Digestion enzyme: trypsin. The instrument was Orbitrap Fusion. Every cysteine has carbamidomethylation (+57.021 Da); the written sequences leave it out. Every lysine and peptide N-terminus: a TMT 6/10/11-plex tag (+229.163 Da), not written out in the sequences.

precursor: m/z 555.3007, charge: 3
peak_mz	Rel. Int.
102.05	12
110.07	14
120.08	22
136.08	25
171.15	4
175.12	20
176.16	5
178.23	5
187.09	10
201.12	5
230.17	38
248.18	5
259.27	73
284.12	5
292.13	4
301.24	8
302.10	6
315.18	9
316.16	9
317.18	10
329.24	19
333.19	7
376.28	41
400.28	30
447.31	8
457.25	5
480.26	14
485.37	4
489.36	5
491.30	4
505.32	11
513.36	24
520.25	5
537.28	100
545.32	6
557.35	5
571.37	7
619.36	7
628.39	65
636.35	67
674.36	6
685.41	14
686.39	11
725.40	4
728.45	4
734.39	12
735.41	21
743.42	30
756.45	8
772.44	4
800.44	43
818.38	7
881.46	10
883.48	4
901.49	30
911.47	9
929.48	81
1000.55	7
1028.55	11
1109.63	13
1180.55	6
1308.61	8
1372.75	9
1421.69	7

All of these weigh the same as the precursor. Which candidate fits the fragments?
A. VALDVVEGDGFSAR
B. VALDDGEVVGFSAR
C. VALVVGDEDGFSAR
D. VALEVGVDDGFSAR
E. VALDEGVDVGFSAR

The answer is VALDDGEVVGFSAR, option B.

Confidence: very strong, 99%
Ion assignments:
- 102.05: imm(E)
- 120.08: imm(F)
- 175.12: y1
- 230.17: cleaved tag
- 292.13: int. GFS
- 301.24: a1
- 302.10: int. DGE
- 315.18: y3-H2O
- 316.16: y3-NH3
- 329.24: b1
- 333.19: y3
- 400.28: b2
- 480.26: y4
- 485.37: a3
- 513.36: b3
- 520.25: y5-NH3
- 537.28: y5
- 628.39: b4
- 636.35: y6
- 725.40: b5-H2O
- 735.41: y7
- 743.42: b5
- 772.44: a6
- 800.44: b6
- 901.49: a7
- 911.47: b7-H2O
- 929.48: b7
- 1000.55: a8
- 1028.55: b8